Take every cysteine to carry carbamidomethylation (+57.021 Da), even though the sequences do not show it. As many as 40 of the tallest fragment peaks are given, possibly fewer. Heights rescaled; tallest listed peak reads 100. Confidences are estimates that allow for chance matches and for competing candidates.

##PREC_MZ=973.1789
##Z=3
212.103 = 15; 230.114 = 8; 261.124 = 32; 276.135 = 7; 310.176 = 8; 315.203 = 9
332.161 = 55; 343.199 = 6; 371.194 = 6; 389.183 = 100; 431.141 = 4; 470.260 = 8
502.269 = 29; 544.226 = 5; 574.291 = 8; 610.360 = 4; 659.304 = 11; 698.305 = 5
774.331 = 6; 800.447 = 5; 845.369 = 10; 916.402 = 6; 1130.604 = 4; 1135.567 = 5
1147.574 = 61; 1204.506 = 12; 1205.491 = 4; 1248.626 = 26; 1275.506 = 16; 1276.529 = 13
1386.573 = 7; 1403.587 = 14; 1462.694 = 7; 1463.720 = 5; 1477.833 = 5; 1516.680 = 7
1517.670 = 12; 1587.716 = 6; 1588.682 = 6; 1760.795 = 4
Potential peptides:
1. ASAIPTLNAIVQYLDVTPNQEYLVER | possible
Peak labels:
y9	1147.574
y9(2+)	574.291
y10	1248.626
b3	230.114
b4	343.199
b3-18	212.103
a4	315.203
int PTLNAI	610.360

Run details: Taxonomy: Danio rerio. Sample conditions: material: regenerating mandible tissue. Proteolysis was carried out with trypsin. For these measurements the instrument was Q Exactive HF. Peaks come from MaxQuant's processed lists, in which most multiply charged fragments are given as 1+.